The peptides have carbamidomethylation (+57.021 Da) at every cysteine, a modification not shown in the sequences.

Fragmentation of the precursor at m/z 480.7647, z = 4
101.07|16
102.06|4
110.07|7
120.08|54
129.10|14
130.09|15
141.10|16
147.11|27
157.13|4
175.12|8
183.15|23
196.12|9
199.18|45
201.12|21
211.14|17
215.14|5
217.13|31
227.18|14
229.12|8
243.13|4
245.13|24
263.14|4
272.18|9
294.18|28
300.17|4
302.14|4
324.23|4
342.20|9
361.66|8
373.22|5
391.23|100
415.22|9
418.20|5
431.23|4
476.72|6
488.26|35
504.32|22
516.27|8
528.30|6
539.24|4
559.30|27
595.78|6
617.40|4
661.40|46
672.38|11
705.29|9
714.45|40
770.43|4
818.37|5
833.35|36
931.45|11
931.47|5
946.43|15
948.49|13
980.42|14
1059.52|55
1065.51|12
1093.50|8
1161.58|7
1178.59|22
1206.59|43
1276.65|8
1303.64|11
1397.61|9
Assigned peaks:
147.11	y1
294.18	y2
391.23	y3
196.12	y3++
504.32	y4
617.40	y5
714.45	y6
227.18	b2
342.20	b3
931.47	b8
1059.52	b9
1206.59	b10
1303.64	b11
129.10	y1-H2O
130.09	y1-NH3
373.22	y3-H2O
199.18	a2
1178.59	a10
183.15	int PI-CO
201.12	int IS
211.14	int PI
217.13	int FP-CO
229.12	int LD
245.13	int FP
324.23	int PII
101.07	Q immonium
110.07	H immonium
120.08	F immonium
Best candidate: LLDISHDHQFPIIPFK
Assignment confidence: 0.99
Elemental formula: C92H138N22O23
Theoretical neutral mass: 1919.0305 Da
Intensity explained: 64%
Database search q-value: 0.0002
From protein: Myomesin 1A (skelemin) (myom1a, A0A8M1NUG4)
Organism: Danio rerio
Neutral mass: 1919.030 Da

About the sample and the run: The sample material stems from Danio rerio. The study tests how loss of Opa1, the gene behind autosomal optic atrophy, affects mitochondrial proteins in vivo, using zebrafish opa1 crispant larvae. Heads of opa1 crispant and buffer-injected control larvae at about 123 hours post fertilisation were compared by label-free proteomics. The sample: material: larval heads. Proteins were proteolysed with trypsin. Measured on Q Exactive. Peaks come from MaxQuant's processed lists, in which most multiply charged fragments are given as 1+.